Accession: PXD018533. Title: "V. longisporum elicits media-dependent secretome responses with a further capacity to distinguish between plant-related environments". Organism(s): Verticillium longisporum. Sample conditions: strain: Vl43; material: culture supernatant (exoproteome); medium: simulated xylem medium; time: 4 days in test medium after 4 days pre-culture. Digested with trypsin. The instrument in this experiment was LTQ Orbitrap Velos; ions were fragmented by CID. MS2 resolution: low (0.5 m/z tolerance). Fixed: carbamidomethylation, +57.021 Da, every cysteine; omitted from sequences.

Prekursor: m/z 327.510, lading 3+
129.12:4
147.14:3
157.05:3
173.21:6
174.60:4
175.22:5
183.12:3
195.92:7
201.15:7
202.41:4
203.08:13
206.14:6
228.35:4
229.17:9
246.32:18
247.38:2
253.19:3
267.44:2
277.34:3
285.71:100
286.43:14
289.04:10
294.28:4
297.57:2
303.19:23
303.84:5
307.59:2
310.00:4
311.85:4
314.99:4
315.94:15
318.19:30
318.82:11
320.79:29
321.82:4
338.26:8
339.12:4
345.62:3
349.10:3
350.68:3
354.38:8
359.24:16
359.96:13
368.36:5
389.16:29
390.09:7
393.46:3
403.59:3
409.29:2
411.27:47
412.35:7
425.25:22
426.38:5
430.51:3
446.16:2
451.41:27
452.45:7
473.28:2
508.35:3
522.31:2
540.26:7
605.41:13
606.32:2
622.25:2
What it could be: {"GTHDPNIVK": "99%"}
Molecular formula: C42H69N13O14 | Monoisotopic mass: 979.5087 Da | Cleavages seen: 5 of 8 | Measured neutral mass: 979.508 Da | Stretches of unproven order: G1-D4
Fragment assignments: y1 (147.14), y2 (246.32), y5++ (285.71), y3 or b7-H2O++ (359.24), b4 (411.27), b4 isotope (412.35), b5 (508.35), b6 (622.25)